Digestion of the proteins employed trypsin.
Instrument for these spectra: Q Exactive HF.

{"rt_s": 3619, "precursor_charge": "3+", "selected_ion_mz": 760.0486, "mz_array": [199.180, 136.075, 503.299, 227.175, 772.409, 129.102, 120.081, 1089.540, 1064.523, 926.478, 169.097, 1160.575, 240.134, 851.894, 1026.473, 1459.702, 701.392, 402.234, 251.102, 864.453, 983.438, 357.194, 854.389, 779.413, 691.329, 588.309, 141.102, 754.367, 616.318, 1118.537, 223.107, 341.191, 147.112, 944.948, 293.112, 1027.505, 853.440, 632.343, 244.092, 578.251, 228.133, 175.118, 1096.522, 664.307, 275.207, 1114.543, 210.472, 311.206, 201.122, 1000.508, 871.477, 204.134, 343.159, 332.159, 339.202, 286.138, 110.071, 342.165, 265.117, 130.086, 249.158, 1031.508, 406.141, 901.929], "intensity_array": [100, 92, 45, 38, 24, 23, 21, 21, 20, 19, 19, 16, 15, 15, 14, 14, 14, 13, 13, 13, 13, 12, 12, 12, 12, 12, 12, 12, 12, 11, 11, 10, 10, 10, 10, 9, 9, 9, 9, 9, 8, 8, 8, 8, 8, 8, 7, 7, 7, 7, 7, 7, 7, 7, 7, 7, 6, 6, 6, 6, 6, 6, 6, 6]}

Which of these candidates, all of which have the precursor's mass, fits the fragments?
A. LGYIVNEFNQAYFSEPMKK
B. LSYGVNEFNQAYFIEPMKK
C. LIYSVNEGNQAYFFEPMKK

(C)
Matched b and y ions per candidate: 4 for A, 5 for B and 14 for C.

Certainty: near certain, 99%
Identified fragments: 120.081 [immonium F], 129.102 [y1-H2O+], 130.086 [y1-NH3+], 136.075 [immonium Y], 147.112 [y1+], 199.180 [a2+], 223.107 [internal YS-CO], 227.175 [b2+], 244.092 [internal NE], 251.102 [internal YS], 275.207 [y2+], 343.159 [internal VNE], 357.194 [internal PMK], 503.299 [y4+], 632.343 [y5+], 754.367 [p-NH3+++], 779.413 [y6+], 851.894 [y14++], 926.478 [y7+], 944.948 [y16++], 1026.473 [y17++], 1089.540 [y8+], 1118.537 [b10+], 1160.575 [y9+], 1459.702 [y12+]
Probably mixed in: APAVGIDLGTTYSC(cam)VGVFQHGK (3+, m/z 759.72): 169.097 [b2+], 204.134 [y2+], 240.134 [b3+], 339.202 [b4+], 341.191 [y3+], 616.318 [y5+], 772.409 [y7+], 871.477 [y8+], 1031.508 [y9+]